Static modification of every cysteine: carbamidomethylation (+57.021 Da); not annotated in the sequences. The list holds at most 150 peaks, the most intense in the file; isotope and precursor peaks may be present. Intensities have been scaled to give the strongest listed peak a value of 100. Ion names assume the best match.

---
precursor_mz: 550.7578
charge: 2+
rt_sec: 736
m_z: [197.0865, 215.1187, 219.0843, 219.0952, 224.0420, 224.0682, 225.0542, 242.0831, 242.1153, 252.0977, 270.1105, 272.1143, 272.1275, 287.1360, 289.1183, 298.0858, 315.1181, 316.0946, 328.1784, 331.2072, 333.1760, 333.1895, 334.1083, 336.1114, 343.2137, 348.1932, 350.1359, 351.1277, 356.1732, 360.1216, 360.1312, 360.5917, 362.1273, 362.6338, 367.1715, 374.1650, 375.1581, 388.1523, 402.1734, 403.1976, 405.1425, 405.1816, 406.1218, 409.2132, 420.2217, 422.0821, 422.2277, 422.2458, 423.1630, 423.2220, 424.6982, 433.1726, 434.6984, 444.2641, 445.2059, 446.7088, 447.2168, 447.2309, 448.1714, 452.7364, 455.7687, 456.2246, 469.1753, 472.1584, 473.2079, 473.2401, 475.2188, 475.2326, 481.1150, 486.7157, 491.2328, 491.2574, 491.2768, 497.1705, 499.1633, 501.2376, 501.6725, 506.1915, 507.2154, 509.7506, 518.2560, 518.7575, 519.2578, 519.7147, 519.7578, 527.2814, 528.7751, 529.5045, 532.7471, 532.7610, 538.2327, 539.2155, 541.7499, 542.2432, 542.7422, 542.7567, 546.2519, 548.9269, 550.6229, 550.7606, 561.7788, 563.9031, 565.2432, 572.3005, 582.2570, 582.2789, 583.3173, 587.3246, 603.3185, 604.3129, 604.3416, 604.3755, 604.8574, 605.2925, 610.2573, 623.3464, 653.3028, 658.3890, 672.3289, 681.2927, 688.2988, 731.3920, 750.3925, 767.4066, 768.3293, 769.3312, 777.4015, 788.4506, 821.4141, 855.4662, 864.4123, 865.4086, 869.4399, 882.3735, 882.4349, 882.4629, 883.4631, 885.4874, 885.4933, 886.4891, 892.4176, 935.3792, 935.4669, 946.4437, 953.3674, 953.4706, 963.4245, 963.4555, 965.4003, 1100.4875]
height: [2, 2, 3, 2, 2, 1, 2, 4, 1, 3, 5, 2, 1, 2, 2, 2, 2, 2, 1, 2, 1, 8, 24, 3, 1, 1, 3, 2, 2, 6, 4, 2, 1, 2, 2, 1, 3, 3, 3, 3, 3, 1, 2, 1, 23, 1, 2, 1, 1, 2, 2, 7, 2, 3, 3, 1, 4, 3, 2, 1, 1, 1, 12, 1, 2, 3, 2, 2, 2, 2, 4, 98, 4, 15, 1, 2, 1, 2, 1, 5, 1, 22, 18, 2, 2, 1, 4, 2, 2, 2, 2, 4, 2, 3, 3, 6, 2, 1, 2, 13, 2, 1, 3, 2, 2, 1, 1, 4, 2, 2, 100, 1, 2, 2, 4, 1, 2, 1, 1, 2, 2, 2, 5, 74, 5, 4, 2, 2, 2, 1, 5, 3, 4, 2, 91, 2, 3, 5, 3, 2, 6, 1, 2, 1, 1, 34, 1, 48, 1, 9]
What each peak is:
m/z 333.19: y3 +TGR
m/z 420.22: y4 +S
m/z 491.26: y5 +A
m/z 604.34: y6 +L
m/z 767.41: y7 +Y
m/z 882.43: y8 +D
m/z 953.47: y9 +A
m/z 334.11: b3 +M(ox)AD
m/z 497.17: b4 +Y
m/z 610.26: b5 +L
m/z 681.29: b6 +A
m/z 768.33: b7 +S
m/z 403.20: y4-17
m/z 935.47: y9-18
m/z 270.11: b3-64
m/z 316.09: b3-18
m/z 433.17: b4-64
m/z 469.18: a4
m/z 582.26: a5
m/z 653.30: a6
m/z 518.76: prec-64^2
m/z 541.75: prec-18^2
m/z 542.24: prec-17^2
m/z 550.76: prec^2
m/z 348.19: YLA internal
m/z 350.14: ADY internal
m/z 519.26: prec-64^2 M+1
m/z 519.76: prec-64^2 M+2
m/z 542.74: prec-17^2 M+1
m/z 769.33: b7 M+1
Candidate peptides:
1. M(ox)ADYLASTGR, probability 0.99
Modifications: oxidation on M1 | Chemical formula: C45H73N13O17S | Calculated monoisotopic mass: 1099.4968 Da | Intensity explained: 64% | Bonds covered: 7 of 9 | Measured neutral mass: 1099.501 Da

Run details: Digestion enzyme: trypsin. Data were collected on timsTOF Pro.